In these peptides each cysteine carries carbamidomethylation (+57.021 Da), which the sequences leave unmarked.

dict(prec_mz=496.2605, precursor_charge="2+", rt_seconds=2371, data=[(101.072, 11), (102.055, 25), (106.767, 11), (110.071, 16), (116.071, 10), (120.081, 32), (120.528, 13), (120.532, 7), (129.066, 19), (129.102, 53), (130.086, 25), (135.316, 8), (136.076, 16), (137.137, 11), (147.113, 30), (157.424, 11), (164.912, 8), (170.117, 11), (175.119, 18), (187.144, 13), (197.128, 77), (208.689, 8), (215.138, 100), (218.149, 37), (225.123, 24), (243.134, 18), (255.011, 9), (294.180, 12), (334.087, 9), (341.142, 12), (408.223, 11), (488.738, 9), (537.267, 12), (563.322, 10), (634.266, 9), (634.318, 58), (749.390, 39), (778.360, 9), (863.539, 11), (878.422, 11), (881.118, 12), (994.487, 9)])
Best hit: LEADMTLAK
Reliability: secure, 99%
Modified residues: none | Elemental formula: C42H74N10O15S | Calculated monoisotopic mass: 990.5056 Da | Explained intensity: 44% | Bond coverage: 5 of 8 | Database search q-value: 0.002 | Source protein: Centrosomal protein of 131 kDa (Cep131, Q62036) | Position in protein: 884-892 | Residues whose order the peaks leave open: A3-D4, M5-L7
Ions assigned:
Imm-E: 102.055
y1-H2O+: 129.102
y1-NH3+: 130.086
y1+: 147.113
a2+: 215.138
y2+: 218.149
b2-H2O+: 225.123
b2+: 243.134
y5+: 563.322
y7+: 749.390
y8+: 878.422

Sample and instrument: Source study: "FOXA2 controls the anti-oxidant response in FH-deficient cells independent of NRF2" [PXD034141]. The sample was prepared from Mus musculus. Conditions of this sample: strain: Fh1-/- clone 1 cell line; material: cells; genotype: Fh1 knockout; time: 48 hours culture; extract: RIME immunoprecipitation, on-bead tryptic digest. The protein sample was treated with trypsin for digestion. Instrument: Q Exactive HF (fragmentation by HCD).